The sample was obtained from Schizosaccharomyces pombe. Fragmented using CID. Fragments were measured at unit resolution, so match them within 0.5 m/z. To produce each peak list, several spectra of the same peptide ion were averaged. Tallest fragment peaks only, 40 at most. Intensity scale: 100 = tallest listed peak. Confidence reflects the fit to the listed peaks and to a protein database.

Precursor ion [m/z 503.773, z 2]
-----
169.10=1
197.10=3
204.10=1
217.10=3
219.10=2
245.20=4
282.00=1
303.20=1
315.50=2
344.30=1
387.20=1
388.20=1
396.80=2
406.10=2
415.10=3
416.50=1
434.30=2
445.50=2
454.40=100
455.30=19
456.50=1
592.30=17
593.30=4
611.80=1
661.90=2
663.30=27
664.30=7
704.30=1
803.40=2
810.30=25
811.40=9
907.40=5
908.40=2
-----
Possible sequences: {"VPFASAMVGK": "99%"}
PTMs: none
Molecular formula: C46H75N11O12S
Calculated mass: 1005.5317 Da
Matched intensity: 81%
Bond coverage: 6 of 9
Organism: Schizosaccharomyces pombe
Order not shown by the fragments: S5-M7, G9-K10
Explained peaks: y9++ (454.40); y7+ (663.30); y8+ (810.30); y6+ (592.30); y8+ 13C (811.40); y7+ 13C (664.30); y9+ (907.40); y6+ 13C (593.30); b4+ (415.10); b2+ (197.10); b8+ (803.40); y9+ 13C (908.40); a2+ (169.10); b7+ (704.30); y3+ (303.20); y2+ (204.10)